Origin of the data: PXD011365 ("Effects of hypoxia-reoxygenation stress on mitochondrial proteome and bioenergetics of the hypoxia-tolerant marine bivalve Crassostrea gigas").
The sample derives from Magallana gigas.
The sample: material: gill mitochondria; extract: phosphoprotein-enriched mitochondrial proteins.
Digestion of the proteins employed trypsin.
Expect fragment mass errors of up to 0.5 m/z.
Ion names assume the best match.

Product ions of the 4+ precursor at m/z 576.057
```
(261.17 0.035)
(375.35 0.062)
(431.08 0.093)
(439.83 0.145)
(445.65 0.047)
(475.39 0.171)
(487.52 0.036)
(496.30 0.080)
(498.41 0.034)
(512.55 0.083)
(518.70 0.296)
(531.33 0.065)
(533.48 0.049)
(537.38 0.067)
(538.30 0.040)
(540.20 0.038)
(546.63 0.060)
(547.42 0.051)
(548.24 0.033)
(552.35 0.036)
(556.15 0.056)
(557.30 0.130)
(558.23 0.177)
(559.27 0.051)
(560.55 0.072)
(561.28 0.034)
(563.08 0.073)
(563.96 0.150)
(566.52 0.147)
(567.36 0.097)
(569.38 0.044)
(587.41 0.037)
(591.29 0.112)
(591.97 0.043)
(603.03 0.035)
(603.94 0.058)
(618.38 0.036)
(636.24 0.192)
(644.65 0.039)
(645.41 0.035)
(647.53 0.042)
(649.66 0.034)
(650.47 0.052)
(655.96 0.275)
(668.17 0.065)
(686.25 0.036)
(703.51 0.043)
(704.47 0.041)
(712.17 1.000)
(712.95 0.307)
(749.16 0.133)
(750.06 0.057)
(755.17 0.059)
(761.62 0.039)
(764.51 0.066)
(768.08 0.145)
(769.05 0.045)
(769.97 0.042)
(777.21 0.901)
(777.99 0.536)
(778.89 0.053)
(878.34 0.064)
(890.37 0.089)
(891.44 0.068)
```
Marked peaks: 587.41 [y5]; 591.29 [y11++]; 655.96 [y12++ +E]; 712.17 [y13++ +L]; 475.39 [y13+++]; 777.21 [y14++ +E]; 890.37 [y16++ +NL]; 636.24 [b5]; 749.16 [b6 +L]; 878.34 [b7 +E]; 439.83 [b7++]; 496.30 [b8++ +L]; 569.38 [y5-H2O]; 768.08 [y14-H2O++]; 750.06 [b6 M+1]
Best match: RYSDNLELEDAVHTAILTLK
ID confidence: firm
Chemical formula: C101H165N27O34 | Calculated mass: 2300.2012 Da | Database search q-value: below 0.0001 | Order not fixed by the main ion series: R1-D4, D10-A15, I16-K20